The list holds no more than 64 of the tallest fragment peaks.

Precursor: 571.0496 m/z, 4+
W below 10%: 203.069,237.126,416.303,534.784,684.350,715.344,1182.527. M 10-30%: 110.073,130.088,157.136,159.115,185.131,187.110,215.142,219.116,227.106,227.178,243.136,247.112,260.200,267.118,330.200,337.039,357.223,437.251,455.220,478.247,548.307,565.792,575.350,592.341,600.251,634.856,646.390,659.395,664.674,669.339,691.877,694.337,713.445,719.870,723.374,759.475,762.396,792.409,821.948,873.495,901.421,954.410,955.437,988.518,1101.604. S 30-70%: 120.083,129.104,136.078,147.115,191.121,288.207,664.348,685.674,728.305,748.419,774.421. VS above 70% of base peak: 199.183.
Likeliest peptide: IISEM[Oxidation]HVQPEIDVDNEIRK [0.99]
Modified residues: oxidation on M5 | Elemental formula: C97H161N27O34S | Cleavages seen: 9 of 18 | Measured neutral mass: 2280.169 Da
Interpreted peaks: 199.183 a2, 685.674 y17^3+, 147.115 y1, 129.104 y1-H2O, 774.421 y6, 988.518 y8, 227.178 b2, 110.073 immonium H, 437.251 y7^2+, 455.220 internal PEID, 130.088 y1-NH3, 659.395 y5, 1101.604 y9, 873.495 y7, 330.200 y5^2+, 719.870 y12-NH3^2+, 723.374 y18^3+, 416.303 y3

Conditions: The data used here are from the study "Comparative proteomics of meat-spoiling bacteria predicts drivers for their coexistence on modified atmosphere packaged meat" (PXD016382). The sample: material: bacterial cells; medium: meat simulation medium; time: exponential growth phase. The proteins had been digested by trypsin. Recorded with HCD fragmentation (instrument: Q Exactive HF-X).